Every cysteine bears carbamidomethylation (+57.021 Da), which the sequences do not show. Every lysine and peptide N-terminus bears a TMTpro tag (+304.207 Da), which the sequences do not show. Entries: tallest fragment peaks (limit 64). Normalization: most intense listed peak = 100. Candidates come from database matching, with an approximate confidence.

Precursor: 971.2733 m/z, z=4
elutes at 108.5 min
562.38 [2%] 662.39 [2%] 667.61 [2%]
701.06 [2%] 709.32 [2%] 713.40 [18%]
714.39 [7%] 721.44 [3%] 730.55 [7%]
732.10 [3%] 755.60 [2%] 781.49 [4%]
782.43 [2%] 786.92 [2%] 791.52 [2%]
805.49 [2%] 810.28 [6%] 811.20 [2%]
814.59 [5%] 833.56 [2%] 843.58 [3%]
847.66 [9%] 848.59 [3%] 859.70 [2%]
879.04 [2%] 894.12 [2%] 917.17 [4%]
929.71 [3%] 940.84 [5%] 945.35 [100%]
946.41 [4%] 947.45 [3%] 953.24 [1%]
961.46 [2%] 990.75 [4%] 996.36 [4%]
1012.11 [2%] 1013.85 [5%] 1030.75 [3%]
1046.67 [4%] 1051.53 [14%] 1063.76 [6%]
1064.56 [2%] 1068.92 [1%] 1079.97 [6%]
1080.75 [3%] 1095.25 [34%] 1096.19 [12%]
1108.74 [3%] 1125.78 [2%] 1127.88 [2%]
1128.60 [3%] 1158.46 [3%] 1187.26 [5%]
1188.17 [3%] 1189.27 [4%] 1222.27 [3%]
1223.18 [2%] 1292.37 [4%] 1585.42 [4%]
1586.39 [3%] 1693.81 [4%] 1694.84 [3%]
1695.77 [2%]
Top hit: ELLMGIFEM[Oxidation]GWEKPSPIQEESIPIALSGR [fairly high]
Mods: oxidation on M9; Chemical formula: C163[13C]14H283N37[15N]4O51S2; Calculated monoisotopic mass: 3881.0604 Da; Precursor error: +0.9 ppm; Intensity explained: 28%; Bonds covered: 7 of 28; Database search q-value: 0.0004; Protein: Probable ATP-dependent RNA helicase DDX6 (DDX6, P26196); Protein positions: 106-134; Protein's organism: Homo sapiens; Precursor neutral mass: 3881.064 Da
Fragment assignments: 713.40 -> y7 | 714.39 -> y7 iso1 | 755.60 -> y14++ | 791.52 -> b4 | 847.66 -> y16++ | 1063.76 -> y17++ | 1095.25 -> b13++ | 1108.74 -> b7 | 1187.26 -> b15++ | 1292.37 -> b17++ | 1585.42 -> b22++ | 1693.81 -> y16 | 1694.84 -> y16 iso1

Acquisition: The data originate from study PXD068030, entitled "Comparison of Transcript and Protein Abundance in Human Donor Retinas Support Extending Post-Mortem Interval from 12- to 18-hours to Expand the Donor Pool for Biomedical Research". organism=Homo sapiens. Experimental condition: material: retina (macular punch inferior to fovea); mixed in multiplex: post-mortem interval 12 h and 18 h, 7 donors; fraction: high pH fraction 34% acetonitrile. Protease for the digest: trypsin. Spectra from Orbitrap Eclipse, fragmentation method CID. Fragment tolerance: 0.5 m/z.